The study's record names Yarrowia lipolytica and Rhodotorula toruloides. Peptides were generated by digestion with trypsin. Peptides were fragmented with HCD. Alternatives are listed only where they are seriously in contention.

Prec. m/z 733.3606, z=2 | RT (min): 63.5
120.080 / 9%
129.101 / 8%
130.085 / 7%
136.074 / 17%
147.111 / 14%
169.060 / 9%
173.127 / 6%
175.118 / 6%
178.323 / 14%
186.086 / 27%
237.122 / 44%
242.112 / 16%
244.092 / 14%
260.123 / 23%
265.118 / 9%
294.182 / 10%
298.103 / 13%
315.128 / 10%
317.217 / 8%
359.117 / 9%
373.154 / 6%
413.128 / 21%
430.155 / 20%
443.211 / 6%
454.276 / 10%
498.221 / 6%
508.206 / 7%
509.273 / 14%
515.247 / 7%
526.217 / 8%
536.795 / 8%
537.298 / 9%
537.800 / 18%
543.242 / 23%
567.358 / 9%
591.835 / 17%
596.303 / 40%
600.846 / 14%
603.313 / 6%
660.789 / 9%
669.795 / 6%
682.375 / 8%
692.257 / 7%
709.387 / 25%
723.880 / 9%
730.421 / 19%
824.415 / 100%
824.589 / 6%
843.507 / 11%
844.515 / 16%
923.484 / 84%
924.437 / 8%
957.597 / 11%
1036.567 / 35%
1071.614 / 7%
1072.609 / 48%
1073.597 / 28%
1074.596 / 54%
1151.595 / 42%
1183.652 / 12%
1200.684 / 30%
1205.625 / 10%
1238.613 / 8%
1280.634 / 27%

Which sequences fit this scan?
ANEDLVDISSQFK - very strong

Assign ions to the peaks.
147.11,y1
294.18,y2
509.27,y4
596.30,y5
709.39,y6
824.42,y7
923.48,y8
1036.57,y9
1151.60,y10
1280.63,y11
186.09,b2
315.13,b3
430.16,b4
543.24,b5
129.10,y1-H2O
130.09,y1-NH3
169.06,b2-NH3
298.10,b3-NH3
413.13,b4-NH3
526.22,b5-NH3
515.25,a5
244.09,internal NE
359.12,internal NED
443.21,internal DLVD
120.08,imm(F)

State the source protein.
Ammonium-dependent carbamoyl phosphate synthetase (RHTO0S_01e12508g, A0A061AEN9, Rhodotorula toruloides), residues 48 to 60 (other genes whose proteins hold it: 1).